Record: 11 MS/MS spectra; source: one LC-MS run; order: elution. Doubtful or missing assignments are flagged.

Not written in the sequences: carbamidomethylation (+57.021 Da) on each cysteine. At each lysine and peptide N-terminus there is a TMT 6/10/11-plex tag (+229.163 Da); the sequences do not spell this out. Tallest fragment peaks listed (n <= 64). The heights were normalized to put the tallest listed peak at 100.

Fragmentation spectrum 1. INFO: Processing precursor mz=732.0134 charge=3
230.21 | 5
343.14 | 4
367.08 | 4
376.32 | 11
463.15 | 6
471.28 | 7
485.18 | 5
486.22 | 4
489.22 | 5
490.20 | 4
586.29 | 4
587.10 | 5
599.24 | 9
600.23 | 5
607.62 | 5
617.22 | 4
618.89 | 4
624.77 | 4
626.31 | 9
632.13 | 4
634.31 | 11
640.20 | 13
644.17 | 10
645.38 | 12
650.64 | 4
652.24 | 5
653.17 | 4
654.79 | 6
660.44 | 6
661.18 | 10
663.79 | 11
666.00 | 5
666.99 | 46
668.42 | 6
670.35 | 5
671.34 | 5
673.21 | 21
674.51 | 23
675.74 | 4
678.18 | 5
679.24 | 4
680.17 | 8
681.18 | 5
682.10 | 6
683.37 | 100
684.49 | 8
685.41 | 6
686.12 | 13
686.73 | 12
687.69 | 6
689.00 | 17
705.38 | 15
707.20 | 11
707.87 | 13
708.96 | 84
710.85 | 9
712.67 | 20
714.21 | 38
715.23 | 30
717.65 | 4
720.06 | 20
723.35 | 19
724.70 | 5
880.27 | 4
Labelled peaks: none
Candidate: no reliable match

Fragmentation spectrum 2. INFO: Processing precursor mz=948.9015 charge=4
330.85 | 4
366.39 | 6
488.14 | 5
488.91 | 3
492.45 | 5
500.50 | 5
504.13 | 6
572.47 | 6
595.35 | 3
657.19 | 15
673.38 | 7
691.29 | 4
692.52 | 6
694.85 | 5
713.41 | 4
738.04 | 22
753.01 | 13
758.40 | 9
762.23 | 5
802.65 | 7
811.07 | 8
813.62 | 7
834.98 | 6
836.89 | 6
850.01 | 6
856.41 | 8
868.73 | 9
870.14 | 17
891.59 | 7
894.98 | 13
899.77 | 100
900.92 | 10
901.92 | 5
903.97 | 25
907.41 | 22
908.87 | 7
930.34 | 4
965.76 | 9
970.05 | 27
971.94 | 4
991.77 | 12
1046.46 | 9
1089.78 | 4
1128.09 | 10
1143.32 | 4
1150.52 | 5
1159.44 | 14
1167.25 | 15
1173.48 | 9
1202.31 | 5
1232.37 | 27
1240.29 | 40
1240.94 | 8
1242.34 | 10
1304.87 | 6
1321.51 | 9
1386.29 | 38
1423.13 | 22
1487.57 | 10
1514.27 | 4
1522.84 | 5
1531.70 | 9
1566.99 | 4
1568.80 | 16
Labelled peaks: none
Candidate: none found

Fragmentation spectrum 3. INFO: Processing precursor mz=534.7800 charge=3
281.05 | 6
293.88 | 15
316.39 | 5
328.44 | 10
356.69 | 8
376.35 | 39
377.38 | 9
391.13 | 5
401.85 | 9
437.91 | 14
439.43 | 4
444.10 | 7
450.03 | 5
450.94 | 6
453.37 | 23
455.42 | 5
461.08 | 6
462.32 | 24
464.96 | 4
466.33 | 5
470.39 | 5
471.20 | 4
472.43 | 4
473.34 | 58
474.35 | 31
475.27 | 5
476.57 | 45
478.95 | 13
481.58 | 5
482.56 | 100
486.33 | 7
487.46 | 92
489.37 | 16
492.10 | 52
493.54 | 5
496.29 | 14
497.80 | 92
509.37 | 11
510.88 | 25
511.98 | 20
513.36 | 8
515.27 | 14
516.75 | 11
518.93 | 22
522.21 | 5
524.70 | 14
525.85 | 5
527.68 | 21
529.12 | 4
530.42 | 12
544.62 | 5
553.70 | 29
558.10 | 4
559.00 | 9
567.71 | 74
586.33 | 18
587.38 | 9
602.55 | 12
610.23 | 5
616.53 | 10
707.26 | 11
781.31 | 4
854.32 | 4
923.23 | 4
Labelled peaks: none
Candidate: unassigned

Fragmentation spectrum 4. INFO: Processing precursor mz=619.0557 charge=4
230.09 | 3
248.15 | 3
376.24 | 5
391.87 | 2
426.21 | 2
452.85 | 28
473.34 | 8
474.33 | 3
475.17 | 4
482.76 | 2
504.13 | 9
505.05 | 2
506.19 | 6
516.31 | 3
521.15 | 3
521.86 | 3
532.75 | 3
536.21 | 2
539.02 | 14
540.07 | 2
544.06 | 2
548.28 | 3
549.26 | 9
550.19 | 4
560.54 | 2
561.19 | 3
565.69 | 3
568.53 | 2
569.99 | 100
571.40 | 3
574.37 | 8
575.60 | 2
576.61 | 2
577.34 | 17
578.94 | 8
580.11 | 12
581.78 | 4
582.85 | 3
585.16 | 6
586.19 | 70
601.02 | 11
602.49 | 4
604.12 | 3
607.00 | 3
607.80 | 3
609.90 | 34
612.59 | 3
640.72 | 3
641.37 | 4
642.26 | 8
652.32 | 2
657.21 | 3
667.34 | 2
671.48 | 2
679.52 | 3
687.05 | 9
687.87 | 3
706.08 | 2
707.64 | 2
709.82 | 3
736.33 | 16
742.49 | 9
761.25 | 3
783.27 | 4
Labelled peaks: none
Candidate: not identified

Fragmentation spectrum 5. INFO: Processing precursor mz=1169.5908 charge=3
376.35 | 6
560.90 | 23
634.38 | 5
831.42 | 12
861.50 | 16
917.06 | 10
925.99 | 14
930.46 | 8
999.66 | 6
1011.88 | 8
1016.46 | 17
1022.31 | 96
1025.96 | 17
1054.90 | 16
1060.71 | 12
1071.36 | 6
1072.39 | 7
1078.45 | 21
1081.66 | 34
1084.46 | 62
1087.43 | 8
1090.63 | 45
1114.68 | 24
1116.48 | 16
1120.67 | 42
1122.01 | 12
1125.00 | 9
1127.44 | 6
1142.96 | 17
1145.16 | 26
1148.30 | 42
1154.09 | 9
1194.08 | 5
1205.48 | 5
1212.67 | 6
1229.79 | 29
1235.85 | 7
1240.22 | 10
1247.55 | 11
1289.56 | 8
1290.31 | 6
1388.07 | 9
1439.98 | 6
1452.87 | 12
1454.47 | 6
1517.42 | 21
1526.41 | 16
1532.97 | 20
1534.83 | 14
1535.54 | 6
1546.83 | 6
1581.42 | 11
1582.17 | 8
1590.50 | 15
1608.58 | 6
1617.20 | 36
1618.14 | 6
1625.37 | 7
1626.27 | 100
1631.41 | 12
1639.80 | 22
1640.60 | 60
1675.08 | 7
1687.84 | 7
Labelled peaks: none
Candidate: unknown

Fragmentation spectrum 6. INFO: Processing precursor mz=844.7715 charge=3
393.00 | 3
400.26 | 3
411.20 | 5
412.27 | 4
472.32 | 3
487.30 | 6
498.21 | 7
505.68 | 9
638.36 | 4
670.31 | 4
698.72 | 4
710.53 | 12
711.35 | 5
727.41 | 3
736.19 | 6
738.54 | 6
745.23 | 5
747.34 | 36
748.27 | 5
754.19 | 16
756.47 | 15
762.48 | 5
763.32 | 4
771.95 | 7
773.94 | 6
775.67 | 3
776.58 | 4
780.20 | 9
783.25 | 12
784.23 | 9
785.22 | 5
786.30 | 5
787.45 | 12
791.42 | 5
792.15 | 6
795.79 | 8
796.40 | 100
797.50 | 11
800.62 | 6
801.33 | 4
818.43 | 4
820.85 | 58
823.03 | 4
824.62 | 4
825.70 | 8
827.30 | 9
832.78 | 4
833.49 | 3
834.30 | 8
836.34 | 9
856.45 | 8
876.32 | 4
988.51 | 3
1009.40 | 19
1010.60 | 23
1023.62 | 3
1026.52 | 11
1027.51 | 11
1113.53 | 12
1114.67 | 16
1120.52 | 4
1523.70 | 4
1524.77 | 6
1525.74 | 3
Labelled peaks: y3 (400.26), y4 (487.30), y8 (783.25), y10 (1009.40), y10^2 (505.68), y14^2 (710.53), y15^2 (754.19), y16^2 (818.43), b5 (727.41), b8 (1026.52), b9 (1113.53), b13 (1523.70), b13^2 (762.48), b19^2 (1023.62), b4-H2O (638.36)
Candidate: LQQGAGLESPQGQPEPGAASPQR, probability 0.90
PTMs: only the fixed ones
Chemical formula: C104[13C]4H175N32[15N]O37
Protein: Coiled-coil domain-containing protein 86 (CCDC86, Q9H6F5)
Protein positions: 72-94

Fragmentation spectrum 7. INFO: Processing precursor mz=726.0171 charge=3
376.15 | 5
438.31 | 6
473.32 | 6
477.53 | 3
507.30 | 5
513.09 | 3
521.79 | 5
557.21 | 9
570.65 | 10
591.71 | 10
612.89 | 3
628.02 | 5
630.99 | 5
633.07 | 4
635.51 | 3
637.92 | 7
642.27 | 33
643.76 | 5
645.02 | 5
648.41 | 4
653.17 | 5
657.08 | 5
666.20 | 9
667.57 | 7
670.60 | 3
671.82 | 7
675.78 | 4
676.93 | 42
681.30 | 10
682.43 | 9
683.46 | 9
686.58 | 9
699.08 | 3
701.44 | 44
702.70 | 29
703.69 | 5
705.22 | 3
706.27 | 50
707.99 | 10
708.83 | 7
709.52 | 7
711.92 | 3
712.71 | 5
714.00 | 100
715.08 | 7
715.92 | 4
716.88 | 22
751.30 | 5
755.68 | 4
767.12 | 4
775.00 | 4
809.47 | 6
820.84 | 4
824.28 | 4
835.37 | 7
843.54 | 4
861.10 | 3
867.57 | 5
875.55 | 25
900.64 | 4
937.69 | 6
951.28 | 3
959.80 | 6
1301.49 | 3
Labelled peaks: none
Candidate: unassigned

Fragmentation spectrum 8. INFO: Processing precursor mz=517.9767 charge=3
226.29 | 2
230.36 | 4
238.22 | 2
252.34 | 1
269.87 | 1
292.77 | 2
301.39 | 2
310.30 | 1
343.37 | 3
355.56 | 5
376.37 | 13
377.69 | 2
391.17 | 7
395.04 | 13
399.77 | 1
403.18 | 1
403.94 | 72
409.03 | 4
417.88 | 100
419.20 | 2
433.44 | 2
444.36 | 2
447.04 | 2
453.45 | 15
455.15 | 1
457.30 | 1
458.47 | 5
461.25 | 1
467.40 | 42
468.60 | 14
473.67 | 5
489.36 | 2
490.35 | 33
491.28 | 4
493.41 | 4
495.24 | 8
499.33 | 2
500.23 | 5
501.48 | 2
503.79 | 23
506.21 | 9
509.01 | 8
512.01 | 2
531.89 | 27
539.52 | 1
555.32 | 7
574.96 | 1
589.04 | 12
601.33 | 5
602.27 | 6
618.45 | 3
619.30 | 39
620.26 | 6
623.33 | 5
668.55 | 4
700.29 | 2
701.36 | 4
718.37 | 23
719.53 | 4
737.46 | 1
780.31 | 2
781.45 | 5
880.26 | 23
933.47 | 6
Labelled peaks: none
Candidate: unidentified

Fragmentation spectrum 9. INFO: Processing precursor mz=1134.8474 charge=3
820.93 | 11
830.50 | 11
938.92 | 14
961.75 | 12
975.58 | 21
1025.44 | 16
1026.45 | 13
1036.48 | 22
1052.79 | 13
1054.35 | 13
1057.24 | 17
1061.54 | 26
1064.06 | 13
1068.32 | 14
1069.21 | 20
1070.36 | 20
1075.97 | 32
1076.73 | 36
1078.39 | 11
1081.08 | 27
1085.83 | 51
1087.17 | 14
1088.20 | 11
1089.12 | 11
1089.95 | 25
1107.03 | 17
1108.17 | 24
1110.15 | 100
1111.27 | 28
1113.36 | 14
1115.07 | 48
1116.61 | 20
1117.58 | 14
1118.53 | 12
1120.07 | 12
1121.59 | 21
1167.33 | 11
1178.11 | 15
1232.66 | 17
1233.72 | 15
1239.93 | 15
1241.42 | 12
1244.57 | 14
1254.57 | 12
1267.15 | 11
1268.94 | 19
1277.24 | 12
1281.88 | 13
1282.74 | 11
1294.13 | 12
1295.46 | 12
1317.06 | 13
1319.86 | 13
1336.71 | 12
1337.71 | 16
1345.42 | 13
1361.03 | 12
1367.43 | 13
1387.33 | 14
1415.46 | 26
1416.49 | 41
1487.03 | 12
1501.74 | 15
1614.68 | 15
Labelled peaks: none
Candidate: no reliable match

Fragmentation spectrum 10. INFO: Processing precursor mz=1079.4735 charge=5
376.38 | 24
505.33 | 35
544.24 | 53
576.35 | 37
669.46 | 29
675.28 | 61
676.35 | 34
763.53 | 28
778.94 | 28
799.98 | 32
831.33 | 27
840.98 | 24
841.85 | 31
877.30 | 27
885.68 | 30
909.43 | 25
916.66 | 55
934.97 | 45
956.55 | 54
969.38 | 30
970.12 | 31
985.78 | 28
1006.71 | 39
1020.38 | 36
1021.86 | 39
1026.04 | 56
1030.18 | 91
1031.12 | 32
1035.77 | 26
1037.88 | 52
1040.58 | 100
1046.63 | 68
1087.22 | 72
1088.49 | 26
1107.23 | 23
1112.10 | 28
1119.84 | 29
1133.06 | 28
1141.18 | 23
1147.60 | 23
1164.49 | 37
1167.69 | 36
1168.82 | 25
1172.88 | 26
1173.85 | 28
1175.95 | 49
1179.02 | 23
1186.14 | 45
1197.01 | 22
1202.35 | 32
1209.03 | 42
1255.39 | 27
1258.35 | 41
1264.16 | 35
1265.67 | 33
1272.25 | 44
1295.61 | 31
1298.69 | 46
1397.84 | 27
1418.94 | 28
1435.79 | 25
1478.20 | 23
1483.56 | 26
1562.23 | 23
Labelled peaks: none
Candidate: no confident match

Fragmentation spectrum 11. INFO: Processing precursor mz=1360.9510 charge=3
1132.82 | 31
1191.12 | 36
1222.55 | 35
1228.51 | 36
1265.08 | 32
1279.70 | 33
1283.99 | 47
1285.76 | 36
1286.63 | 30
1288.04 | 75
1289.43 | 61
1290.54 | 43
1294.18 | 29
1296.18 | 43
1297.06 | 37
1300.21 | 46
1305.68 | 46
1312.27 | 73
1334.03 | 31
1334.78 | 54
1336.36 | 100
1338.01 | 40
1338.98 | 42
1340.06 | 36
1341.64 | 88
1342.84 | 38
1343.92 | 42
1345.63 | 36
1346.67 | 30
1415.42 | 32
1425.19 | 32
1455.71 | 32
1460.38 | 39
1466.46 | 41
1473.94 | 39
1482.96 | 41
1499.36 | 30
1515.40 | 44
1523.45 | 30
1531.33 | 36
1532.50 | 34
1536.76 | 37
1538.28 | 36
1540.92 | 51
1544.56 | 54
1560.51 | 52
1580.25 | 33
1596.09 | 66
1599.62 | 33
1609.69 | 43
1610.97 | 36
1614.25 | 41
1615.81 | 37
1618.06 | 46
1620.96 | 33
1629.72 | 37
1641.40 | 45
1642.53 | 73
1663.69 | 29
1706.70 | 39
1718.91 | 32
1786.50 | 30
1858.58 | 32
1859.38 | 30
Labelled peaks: none
Candidate: unidentified

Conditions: Sampled organism(s): Homo sapiens. Sample details: strain: HEK293T; material: cells; extract: phosphopeptide enrichment (Fe-NTA); fraction: 5. Digestion: trypsin. The measurements used Orbitrap Fusion Lumos as the mass spectrometer and CID for fragmentation. Fragment m/z values are accurate only to about 0.5.